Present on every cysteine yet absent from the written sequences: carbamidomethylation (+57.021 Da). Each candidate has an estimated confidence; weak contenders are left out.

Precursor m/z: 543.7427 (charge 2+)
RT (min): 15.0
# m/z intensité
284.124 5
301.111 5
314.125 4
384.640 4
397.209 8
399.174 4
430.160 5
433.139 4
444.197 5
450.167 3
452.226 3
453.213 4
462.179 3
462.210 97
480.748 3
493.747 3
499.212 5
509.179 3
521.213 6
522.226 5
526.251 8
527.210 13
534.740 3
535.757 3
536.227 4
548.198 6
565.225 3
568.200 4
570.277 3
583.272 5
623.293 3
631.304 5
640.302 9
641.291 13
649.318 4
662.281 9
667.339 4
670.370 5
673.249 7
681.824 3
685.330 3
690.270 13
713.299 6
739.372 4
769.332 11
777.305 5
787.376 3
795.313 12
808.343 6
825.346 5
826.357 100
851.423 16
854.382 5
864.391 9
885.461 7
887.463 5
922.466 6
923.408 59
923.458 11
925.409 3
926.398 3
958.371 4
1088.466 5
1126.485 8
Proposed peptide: YPGENEYSK
Probability correct: 99%
Modified residues: none
Elemental formula: C48H67N11O18
Monoisotopic mass: 1085.4666 Da
Precursor mass error: +3.9 ppm
Backbone bonds with an ion: 6 of 8
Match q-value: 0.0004
Marked peaks: internal PGE = 284.12, y3 = 397.21, internal GENE = 430.16, y8++ = 462.21, y4 = 526.25, internal PGENE = 527.21, precursor-H2O++ = 534.74, y5 = 640.30, a6 = 662.28, b6-NH3 = 673.25, b6 = 690.27, y6 = 769.33, y7-H2O = 808.34, y7 = 826.36, y8 = 923.41

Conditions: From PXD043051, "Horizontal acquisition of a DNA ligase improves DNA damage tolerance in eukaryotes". Origin (species): Adineta vaga. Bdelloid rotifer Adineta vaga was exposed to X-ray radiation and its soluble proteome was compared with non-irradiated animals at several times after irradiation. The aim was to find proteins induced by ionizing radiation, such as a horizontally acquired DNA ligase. Conditions of this sample: material: whole animal soluble protein extract. The protease here was trypsin. Run on timsTOF Pro.